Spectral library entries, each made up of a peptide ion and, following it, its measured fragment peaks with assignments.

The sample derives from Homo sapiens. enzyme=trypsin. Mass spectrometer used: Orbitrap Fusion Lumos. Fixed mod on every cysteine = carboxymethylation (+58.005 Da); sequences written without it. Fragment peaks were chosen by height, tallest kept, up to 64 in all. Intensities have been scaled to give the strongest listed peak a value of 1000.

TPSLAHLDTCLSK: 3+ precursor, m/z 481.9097
101.0706/86
110.0704/144 "imm(H)"
120.0804/69
129.1021/214 "y1-H2O"
130.0857/89 "y1-NH3"
136.0746/49
147.1118/187 "y1"
151.4583/46
157.0964/48
157.1335/62
157.7813/55
171.1116/200 "a2"
173.1274/74
175.1178/113
178.3574/178
181.0955/52 "b2-H2O"
185.0906/60
199.1069/125 "b2"
201.1221/168
209.1011/89
210.0244/230
216.1342/61 "y2-H2O"
231.1082/320
234.1439/183 "y2"
242.1494/180
253.6396/190
271.0122/121
362.2303/54
367.6962/60
369.2078/58
409.2177/83 "b8-H2O++"
416.2227/63
424.7365/219
428.2630/348
444.2543/104
448.2269/1000 "y12+++"
475.9086/75 "precursor-H2O+++"
487.7343/182 "y8++"
506.2686/158 "PSLAH internal"
514.2430/64 "y9-H2O++"
523.2554/190 "y9++"
523.7502/69
575.3278/119
576.3307/136
579.8010/156 "y10++"
591.3203/137
592.3258/251
609.2889/108 "y5"
622.3863/83
623.3067/589 "y11++"
628.3025/76
671.8333/439 "y12++"
702.3604/86
703.3652/104
719.3873/97
720.3816/235
724.3202/262 "y6"
751.4006/69
793.1397/53
837.4029/263 "y7"
848.4572/77
974.4670/168 "y8"
997.4371/65
1045.4930/132 "y9"
Posterior probability: 99%

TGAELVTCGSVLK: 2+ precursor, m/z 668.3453
102.0545/24 "imm(E)"
129.0651/46 "GA internal"
129.1016/42 "y1-H2O"
130.0854/27 "y1-NH3"
131.0815/71 "a2"
147.1126/77 "y1"
159.0763/454 "b2"
173.0910/35 "AE-CO internal"
185.0920/83
201.0865/152 "AE internal"
210.0255/83
212.1016/45 "b3-H2O"
215.1383/63 "EL-CO internal"
230.1133/407 "b3"
243.1329/49 "EL internal"
258.1081/99 "GAE internal"
260.1970/119 "y2"
296.1231/60
298.1730/29
314.1711/97 "AEL internal"
331.1619/95 "a4"
341.1450/138 "b4-H2O"
342.0192/25
343.1975/29
359.0277/72
359.1552/428 "b4"
359.2632/42 "y3"
361.0246/26
371.1919/55 "GAEL internal"
383.1926/42 "y7++"
425.2399/24
426.2328/36
427.2183/77
444.2442/141 "a5"
446.2956/34 "y4"
454.2273/113 "b5-H2O"
472.2389/259 "b5"
488.1807/52
503.3179/96 "y5"
526.2869/50
543.3057/37
553.2985/39 "b6-H2O"
571.3102/91 "b6"
601.2642/33
615.2923/28
619.2761/35
646.3300/30
659.3400/41 "precursor-H2O++"
659.8387/43 "precursor-H2O++ isotope"
664.3306/203 "y6"
700.3307/41
718.3463/25
747.3723/25 "y7-H2O"
765.3792/1000 "y7"
832.3964/25
846.4327/40 "y8-H2O"
864.4480/952 "y8"
977.5314/541 "y9"
1088.5610/61 "y10-H2O"
1089.5861/36
1106.5750/230 "y10"
1108.5690/76
1177.6140/71 "y11"
1234.6320/32 "y12"
Posterior probability: 99%

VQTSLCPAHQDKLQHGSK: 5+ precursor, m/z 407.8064
110.0712/549 "imm(H)"
116.0158/137
116.9996/94
117.1014/73
129.1022/512 "y1-H2O"
130.0861/138 "y1-NH3"
134.0268/1000
136.0757/203
141.1025/207 "PA-CO internal"
147.1129/198 "y1"
169.0969/64 "PA internal"
173.1273/130 "SL-CO internal"
175.1188/165
186.1059/66
192.0764/66
195.0859/116 "HG internal"
201.1220/87 "SL internal"
209.1039/152 "AH internal"
211.1059/102 "b2-NH3"
228.1342/374 "b2"
234.1451/74 "y2"
247.1103/85
249.0963/65
266.1240/100 "HQ internal"
284.1617/149
291.1662/189 "y3"
306.1553/95 "PAH internal"
327.1288/64
329.1824/109 "b3"
337.1754/105
337.4308/79
380.1932/122
393.2068/178 "y10+++"
398.2003/262 "b4-H2O"
399.1488/163
416.2121/93 "b4"
416.8860/113 "y11+++"
428.2249/197 "y4"
430.2274/78 "QTSL internal"
443.2310/80
443.5635/87
449.2354/449 "y12+++"
493.2772/65
496.9078/70
497.2385/99
511.2841/102 "b5-H2O"
511.7688/82 "y9-H2O++"
512.2711/119 "b5-NH3"
512.7651/75
520.7748/64 "y9++"
529.2947/98 "b5"
538.2729/70 "y5-H2O"
539.2573/94 "y5-NH3"
549.2414/102 "PAHQD internal"
556.2823/80 "y5"
589.3071/238 "y10++"
624.8278/107 "y11++"
625.3231/162
646.3148/101
669.3663/112 "y6"
673.3484/111 "y12++"
717.3521/138
912.4836/88 "y8"
1040.5500/70 "y9"
Posterior probability: 99%

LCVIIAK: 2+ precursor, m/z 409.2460
101.0697/71
104.5265/59
110.0703/213
120.0800/178
126.4385/62
129.1020/373 "y1-H2O"
130.0853/180 "y1-NH3"
130.9479/67
131.1173/86
134.0263/192
134.9943/73
136.0753/536
147.1127/411 "y1"
166.2050/82
175.1174/249
183.0431/78
184.6378/81
185.1634/183 "VI-CO internal"
191.3856/80
197.1268/148
199.1803/138
202.0889/141
211.1062/98
211.1439/149
213.1577/259 "VI internal"
214.1051/81
218.1482/462 "y2"
229.0012/209
237.1334/129
247.1103/1000 "a2"
261.0892/374 "CV internal"
271.0248/149
275.1042/298 "b2"
310.2133/132
326.2418/181 "VII internal"
331.2348/397 "y3"
350.1244/116
374.1754/482 "b3"
413.2134/129
414.2109/97
444.3163/341 "y4"
447.2712/108
487.2566/115 "b4"
539.2925/99
543.3841/524 "y5"
704.4002/812 "y6"
Posterior probability: 99%

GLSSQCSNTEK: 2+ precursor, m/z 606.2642
101.0710/68 "imm(Q)"
129.0658/30
129.1022/34 "y1-H2O"
130.0863/25 "y1-NH3"
143.1178/952 "a2"
147.0764/62 "SS-CO internal"
147.1126/69 "y1"
157.0607/46 "SS-H2O internal"
171.1126/386 "b2"
175.0712/91 "SS internal"
185.1280/22
213.1228/36
216.0978/63 "SQ internal"
240.1340/74 "b3-H2O"
258.1446/186 "b3"
267.1082/18
276.1553/52 "y2"
282.1446/34
285.1193/42 "SSQ-H2O internal"
299.1711/19
303.1295/37 "SSQ internal"
309.1555/41
327.1660/80 "b4-H2O"
377.2026/89 "y3"
417.1541/23
420.1869/19
425.1736/96 "y7-H2O++"
434.1789/93 "y7++"
438.1986/23
455.2245/23 "b5-H2O"
460.1758/20
464.1442/32 "SSQC internal"
469.1822/45 "y8-NH3++"
473.2356/20 "b5"
477.6951/57 "y8++"
491.2452/75 "y4"
494.6871/29
503.2007/105
503.6956/74
512.2054/120 "y9-H2O++"
521.2115/57 "y9++"
570.7346/23
575.1744/26
578.2772/236 "y5"
579.7412/17
588.2528/30
588.7463/61
597.2585/87 "precursor-H2O++"
721.2783/47 "b7"
722.2670/30 "y6-NH3"
739.2914/792 "y6"
849.3384/58 "y7-H2O"
850.3243/235 "y7-NH3"
867.3501/364 "y7"
901.3345/19
919.3500/22 "b9-NH3"
936.3715/60 "b9"
937.3587/46 "y8-NH3"
954.3820/529 "y8"
988.3690/28
1005.3920/55
1023.4040/91 "y9-H2O"
1024.3940/91 "y9-NH3"
1041.4139/1000 "y9"
Posterior probability: 99%